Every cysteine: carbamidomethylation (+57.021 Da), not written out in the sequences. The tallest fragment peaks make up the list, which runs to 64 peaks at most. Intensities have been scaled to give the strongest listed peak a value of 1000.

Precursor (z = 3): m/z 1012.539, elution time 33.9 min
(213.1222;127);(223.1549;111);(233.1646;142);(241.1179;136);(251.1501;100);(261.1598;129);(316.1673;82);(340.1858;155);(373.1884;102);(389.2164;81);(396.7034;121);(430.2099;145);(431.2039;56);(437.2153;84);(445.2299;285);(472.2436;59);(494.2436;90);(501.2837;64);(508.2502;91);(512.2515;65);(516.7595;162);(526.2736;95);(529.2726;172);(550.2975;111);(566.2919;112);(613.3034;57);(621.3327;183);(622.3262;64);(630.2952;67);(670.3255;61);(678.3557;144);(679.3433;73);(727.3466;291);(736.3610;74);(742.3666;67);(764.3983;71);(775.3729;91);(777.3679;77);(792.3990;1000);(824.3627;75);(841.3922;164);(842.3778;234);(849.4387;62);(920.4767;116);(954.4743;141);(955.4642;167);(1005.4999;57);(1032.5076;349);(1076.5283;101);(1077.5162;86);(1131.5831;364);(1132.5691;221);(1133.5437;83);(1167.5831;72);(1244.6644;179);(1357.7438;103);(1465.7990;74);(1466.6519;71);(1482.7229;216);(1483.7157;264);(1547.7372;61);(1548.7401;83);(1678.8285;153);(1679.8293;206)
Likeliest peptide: HIADLAGNPE[+14.0157]VILPVPAFNVINGGSHAGNK
Confidence: 90%
Also possible: none close
PTMs: methylation on E10
Monoisotopic mass: 3034.5989 Da
Share of listed intensity explained: 61%
Bond coverage: 19 of 29
Precursor neutral mass: 3034.595 Da
Labelled peaks: 213.1222 = internal PE[+14.0157]-28, 223.1549 = a2, 241.1179 = internal PE[+14.0157], 251.1501 = b2, 316.1673 = internal PAF, 340.1858 = internal PE[+14.0157]V, 389.2164 = y4, 396.7034 = b8^2, 430.2099 = internal PAFN, 437.2153 = b4, 445.2299 = b9^2, 508.2502 = b10-17^2, 516.7595 = b10^2, 526.2736 = y5, 529.2726 = internal PAFNV, 550.2975 = b5, 566.2919 = b11^2, 613.3034 = y6, 621.3327 = b6, 670.3255 = y7, 678.3557 = b7, 727.3466 = y8, 775.3729 = b8-17, 792.3990 = b8, 824.3627 = y9-17, 841.3922 = y9, 954.4743 = y10, 1032.5076 = b10, 1131.5831 = b11, 1167.5831 = y12, 1244.6644 = b12, 1357.7438 = b13

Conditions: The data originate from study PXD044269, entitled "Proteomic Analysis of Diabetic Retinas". Material from Mus musculus was analysed. The study asks how diabetes changes the retinal proteome and O-glycoproteome in mice. Retinas from streptozotocin-induced diabetic and vehicle-treated control mice were taken 12 weeks after injection and analysed by global GeLC-MS/MS proteomics, with a separate O-glycan enriched workflow. Cleavage enzyme: trypsin. The instrument was LTQ Orbitrap Velos, and the fragmentation method was HCD.